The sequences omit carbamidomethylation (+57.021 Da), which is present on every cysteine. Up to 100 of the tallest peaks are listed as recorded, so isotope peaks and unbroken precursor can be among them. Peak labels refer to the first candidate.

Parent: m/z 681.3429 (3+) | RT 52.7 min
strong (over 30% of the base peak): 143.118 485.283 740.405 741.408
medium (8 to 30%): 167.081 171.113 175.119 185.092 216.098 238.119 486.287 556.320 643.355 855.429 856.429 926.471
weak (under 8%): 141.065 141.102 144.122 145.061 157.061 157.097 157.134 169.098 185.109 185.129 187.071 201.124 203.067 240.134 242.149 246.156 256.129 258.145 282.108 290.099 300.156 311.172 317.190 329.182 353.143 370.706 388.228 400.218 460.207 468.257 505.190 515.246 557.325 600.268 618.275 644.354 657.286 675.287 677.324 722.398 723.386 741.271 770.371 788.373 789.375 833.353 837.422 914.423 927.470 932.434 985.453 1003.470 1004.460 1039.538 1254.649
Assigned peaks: 141.102 is AP-28 internal, 143.118 is a2, 144.122 is a2 isotope, 145.061 is SG internal, 157.097 is PS-28 internal, 157.134 is AL-28 internal, 167.081 is PS-18 internal, 169.098 is AP internal, 171.113 is b2, 175.119 is y1, 185.092 is PS internal, 185.129 is AL internal, 187.071 is AD internal, 201.124 is LS internal, 203.067 is SD internal, 216.098 is SQ internal, 238.119 is PSA-18 internal, 240.134 is b3-18, 242.149 is QL internal, 246.156 is y2, 256.129 is PSA internal, 258.145 is b3, 290.099 is SDS internal, 300.156 is LAD internal, 311.172 is APAA internal, 317.190 is y3, 329.182 is SQL internal, 370.706 is y8^2+, 388.228 is y4, 460.207 is b5, 468.257 is y5-17, 485.283 is y5, 486.287 is y5 isotope, 556.320 is y6, 557.325 is y6 isotope, 643.355 is y7, 644.354 is y7 isotope, 657.286 is b7-18, 675.287 is b7, 722.398 is y8-18, 723.386 is y8-17, 740.405 is y8, 741.408 is y8 isotope, 770.371 is b8-18, 788.373 is b8, 789.375 is b8 isotope, 837.422 is y9-18, 855.429 is y9, 856.429 is y9 isotope, 914.423 is b10-18, 926.471 is y10, 927.470 is y10 isotope, 932.434 is b10, 985.453 is b11-18, 1003.470 is b11, 1039.538 is y11, 1254.649 is y14
Best hit: AVSDSSQLSGALADPSAPAAAR
Estimated confidence: 0.99
Chemical formula: C84H140N26O33; Theoretical neutral mass: 2041.0076 Da; Error: -0.4 ppm; Cleavages seen: 17 of 21; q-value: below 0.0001; Neutral mass: 2041.007 Da

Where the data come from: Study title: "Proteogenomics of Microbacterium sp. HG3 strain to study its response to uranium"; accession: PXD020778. Taxonomy: Microbacterium sp. Recorded for this sample: strain: HG3. Proteins were cut into peptides with trypsin. Note that the instrument was Q Exactive HF.